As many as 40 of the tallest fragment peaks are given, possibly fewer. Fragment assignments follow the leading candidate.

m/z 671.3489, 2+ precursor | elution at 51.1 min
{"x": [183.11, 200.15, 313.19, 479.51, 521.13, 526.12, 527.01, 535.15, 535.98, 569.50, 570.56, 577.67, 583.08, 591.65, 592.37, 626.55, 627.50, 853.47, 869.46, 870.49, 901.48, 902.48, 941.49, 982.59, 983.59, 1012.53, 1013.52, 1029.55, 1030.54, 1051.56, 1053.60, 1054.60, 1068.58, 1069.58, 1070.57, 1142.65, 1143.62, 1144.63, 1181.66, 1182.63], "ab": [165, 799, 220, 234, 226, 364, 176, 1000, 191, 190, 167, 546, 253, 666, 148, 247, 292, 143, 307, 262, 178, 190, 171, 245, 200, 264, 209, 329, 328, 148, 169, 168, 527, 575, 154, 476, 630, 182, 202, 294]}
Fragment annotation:
y8+	901.48
y9+	1029.55
y10+	1142.65
b2+	200.15
b3+	313.19
b5+	569.50
b7+	853.47
b9+	1068.58
b9++	535.15
b10+	1181.66
b10++	591.65
y9-NH3+	1012.53
b2-NH3+	183.11
b9-NH3+	1051.56
y9-NH3+ iso1	1013.52
Best candidate: AQIQQFHSQIAA
Conf.: 99%
Could also be: n/a
PTMs: none; Calculated monoisotopic mass: 1340.6837 Da; Explained intensity: 45%; Backbone bonds with an ion: 7 of 11; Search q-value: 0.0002; Species: Homo sapiens; Measured neutral mass: 1340.683 Da

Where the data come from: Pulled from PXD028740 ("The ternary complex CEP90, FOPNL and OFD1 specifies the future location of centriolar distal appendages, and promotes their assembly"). Taxonomy: Homo sapiens. Experimental condition: strain: HEK293 Flp-In T-REx; material: centrosome-nucleus complexes; extract: streptavidin pull-down (BioID). Protein digestion was performed with trypsin. The instrument in this experiment was Orbitrap Fusion; ions were fragmented by CID. Low-resolution MS/MS; allow 0.5 m/z on fragment masses.